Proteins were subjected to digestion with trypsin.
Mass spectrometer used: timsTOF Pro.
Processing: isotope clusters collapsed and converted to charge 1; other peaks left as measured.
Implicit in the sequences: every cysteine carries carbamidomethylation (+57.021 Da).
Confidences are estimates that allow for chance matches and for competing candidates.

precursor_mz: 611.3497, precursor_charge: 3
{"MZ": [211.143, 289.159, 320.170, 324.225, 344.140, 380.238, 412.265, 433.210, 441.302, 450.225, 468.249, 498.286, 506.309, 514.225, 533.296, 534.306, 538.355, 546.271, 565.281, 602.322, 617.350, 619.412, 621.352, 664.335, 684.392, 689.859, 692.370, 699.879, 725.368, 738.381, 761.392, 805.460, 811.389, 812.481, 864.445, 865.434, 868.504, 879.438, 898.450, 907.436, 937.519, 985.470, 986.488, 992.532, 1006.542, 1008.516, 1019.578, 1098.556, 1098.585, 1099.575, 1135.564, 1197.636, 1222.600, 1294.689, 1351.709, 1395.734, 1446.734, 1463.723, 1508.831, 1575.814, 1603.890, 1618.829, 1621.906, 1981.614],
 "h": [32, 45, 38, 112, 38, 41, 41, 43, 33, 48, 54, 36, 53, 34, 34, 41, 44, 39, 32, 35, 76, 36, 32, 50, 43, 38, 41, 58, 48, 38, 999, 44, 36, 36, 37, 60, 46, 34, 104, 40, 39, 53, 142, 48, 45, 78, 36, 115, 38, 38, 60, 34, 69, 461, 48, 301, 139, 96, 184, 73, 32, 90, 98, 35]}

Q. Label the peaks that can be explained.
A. y2 +NR = 289.159 | y5 +IFD = 664.335 | y6 +P = 761.392 | y7 +H = 898.450 | y8 +S = 985.470 | y9 +L = 1098.556 | y10 +V = 1197.636 | y11 +P = 1294.689 | y12 +T = 1395.734 | y13 +L = 1508.831 | y14 +L = 1621.906 | b2 +PL = 211.143 | b3 +L = 324.225 | b5 +LT = 538.355 | y12-NH3++ = 689.859 | y14-H2O = 1603.890 | int(LLLT) = 441.302

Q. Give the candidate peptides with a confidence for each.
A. PLLLTPVLSHPIFDNR, 0.99